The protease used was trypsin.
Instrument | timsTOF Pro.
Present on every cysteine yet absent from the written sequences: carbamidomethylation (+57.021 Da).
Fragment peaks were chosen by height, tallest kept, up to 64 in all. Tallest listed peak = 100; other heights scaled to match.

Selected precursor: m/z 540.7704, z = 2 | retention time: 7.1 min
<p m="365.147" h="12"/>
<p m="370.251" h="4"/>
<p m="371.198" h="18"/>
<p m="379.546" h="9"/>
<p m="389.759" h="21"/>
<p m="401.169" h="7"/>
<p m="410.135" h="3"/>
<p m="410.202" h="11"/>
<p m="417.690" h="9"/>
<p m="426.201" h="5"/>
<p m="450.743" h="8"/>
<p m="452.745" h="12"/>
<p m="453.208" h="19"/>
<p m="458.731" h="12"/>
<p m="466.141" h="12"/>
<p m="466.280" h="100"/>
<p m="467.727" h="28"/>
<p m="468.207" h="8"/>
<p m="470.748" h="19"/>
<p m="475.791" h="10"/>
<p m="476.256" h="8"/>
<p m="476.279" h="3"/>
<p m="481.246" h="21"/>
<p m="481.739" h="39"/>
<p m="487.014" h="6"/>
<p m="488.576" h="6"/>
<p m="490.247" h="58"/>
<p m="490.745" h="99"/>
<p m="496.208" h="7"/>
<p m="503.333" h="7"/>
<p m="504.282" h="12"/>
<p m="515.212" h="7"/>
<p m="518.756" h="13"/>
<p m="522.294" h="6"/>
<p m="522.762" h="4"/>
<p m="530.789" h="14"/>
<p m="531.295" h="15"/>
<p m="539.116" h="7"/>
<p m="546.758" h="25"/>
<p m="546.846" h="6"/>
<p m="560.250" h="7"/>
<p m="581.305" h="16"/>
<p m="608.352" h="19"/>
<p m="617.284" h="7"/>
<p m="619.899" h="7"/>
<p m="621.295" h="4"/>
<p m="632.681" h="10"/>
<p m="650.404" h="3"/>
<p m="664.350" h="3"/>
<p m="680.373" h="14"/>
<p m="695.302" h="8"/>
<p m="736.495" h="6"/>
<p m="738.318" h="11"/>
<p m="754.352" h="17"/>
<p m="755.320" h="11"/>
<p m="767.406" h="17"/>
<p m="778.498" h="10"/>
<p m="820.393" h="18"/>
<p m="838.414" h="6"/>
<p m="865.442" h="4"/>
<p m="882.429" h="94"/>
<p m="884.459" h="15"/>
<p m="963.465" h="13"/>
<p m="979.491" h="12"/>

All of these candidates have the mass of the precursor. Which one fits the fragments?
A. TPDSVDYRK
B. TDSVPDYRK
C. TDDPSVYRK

TPDSVDYRK, labeled A. Ion matches (b and y): 8 for A, 4 for B and 3 for C.

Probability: 0.99
Labelled peaks: 466.280 = y3; 581.305 = y4; 680.373 = y5; 767.406 = y6; 882.429 = y7; 979.491 = y8; 490.247 = y8^2+; 401.169 = b4; 481.246 = y8-18^2+; 481.739 = y8-17^2+